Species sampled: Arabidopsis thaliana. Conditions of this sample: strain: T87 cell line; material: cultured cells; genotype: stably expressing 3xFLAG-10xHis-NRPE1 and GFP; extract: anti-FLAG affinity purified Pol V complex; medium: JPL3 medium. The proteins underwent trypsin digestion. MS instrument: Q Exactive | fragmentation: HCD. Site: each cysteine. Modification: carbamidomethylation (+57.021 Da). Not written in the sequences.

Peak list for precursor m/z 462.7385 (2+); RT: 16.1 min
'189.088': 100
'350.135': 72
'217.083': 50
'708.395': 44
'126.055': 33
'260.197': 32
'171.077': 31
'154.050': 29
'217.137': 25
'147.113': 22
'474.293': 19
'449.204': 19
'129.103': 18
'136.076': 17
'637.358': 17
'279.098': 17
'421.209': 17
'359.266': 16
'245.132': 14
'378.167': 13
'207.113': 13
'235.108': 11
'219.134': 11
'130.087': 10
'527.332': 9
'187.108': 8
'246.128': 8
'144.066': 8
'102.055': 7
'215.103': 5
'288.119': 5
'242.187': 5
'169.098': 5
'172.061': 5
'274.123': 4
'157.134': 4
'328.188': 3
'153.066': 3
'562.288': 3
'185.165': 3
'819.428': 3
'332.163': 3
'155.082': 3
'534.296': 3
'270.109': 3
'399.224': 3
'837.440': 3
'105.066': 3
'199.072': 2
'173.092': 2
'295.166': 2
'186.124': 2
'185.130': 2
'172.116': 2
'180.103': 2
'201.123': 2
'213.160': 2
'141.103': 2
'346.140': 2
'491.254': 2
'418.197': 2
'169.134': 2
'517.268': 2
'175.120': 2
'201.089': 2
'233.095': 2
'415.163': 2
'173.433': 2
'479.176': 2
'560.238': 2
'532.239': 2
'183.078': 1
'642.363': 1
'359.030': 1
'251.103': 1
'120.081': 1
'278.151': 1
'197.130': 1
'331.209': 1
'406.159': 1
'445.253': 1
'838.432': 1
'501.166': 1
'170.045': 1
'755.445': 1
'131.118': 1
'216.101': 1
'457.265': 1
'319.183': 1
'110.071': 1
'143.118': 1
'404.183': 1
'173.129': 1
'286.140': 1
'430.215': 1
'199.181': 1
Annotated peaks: 147.113 y1 +K | 260.197 y2 +L | 359.266 y3 +V | 474.293 y4 +D | 637.358 y5 +Y | 319.183 y5^2 | 708.395 y6 +A | 837.440 y7 +E | 217.083 b2 +SE | 288.119 b3 +A | 129.103 y1-H2O | 130.087 y1-NH3 | 242.187 y2-H2O | 457.265 y4-NH3 | 819.428 y7-H2O | 199.072 b2-H2O | 270.109 b3-H2O | 189.088 a2 | 173.092 internal-EA-CO | 183.078 internal-EA-H2O | 185.165 internal-VL-CO | 187.108 internal-DV-CO | 201.089 internal-EA | 207.113 internal-AY-CO | 213.160 internal-VL | 215.103 internal-DV | 235.108 internal-AY | 251.103 internal-YD-CO | 279.098 internal-YD | 328.188 internal-DVL | 350.135 internal-AYD | 378.167 internal-YDV | 449.204 internal-AYDV | 479.176 internal-EAYD | 491.254 internal-YDVL | 102.055 imm E | 136.076 imm Y
Top hit: SEAYDVLK, probability 99%
Molecular formula: C41H65N9O15 | Monoisotopic mass: 923.4600 Da | Mass error: +2.6 ppm | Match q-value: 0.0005 | Neutral mass: 923.462 Da | Peptide ends: one end was not made by the enzyme